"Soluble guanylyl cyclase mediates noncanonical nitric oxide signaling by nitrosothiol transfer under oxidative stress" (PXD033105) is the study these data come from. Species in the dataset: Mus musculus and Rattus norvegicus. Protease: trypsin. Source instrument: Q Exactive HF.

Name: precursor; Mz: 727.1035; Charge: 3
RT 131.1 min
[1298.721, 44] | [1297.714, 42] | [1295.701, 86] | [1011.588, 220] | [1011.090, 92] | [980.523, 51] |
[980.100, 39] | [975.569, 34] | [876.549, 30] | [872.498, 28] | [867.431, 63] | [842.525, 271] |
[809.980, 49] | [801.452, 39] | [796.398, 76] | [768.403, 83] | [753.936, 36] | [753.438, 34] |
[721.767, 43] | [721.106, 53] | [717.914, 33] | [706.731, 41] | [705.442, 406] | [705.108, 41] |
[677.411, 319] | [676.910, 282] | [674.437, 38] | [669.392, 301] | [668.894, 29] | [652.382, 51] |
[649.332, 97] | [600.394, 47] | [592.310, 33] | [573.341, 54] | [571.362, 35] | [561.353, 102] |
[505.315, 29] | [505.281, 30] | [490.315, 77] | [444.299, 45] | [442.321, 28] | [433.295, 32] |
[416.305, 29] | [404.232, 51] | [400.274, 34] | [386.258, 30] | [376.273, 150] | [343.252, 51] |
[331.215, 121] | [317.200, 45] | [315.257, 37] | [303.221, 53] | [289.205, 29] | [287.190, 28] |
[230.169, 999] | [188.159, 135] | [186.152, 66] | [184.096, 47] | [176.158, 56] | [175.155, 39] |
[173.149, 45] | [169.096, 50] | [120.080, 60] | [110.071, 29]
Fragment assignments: 376.273 (y1 +K(tmt)), 433.295 (y2 +G), 490.315 (y3 +G), 561.353 (y4 +A), 674.437 (y5 +I), 842.525 (y7 +PA), 600.394 (y8++ +K(tmt)), 317.200 (b1 +(tmt)-S), 404.232 (b2 +S), 505.281 (b3 +T), 592.310 (b4 +S), 649.332 (b5 +G), 796.398 (b6 +F), 867.431 (b7 +A), 980.523 (b8 +I), 669.392 (b9++ +K(tmt)), 717.914 (b10++ +P), 753.438 (b11++ +A), 809.980 (b12++ +I), 289.205 (a1), 768.403 (a6), 721.106 (parent-H2O+++), 120.080 (Imm-F), 230.169 (tag ion), 753.936 (b11++ 13C)
Candidates, best first:
1. (tmt)-SSTSGFAIK(tmt)PAIAGGK(tmt): confident
Elemental formula: C90[13C]12H170N21[15N]3O27; Calculated monoisotopic mass: 2178.2981 Da; Mass error: -4.3 ppm; Intensity explained: 49%; Source protein: Zinc finger CCCH-type antiviral protein 1 (Zc3hav1, Q8K3Y6); Position in protein: 482-497; Protein's organism: Rattus norvegicus; Measured neutral mass: 2178.289 Da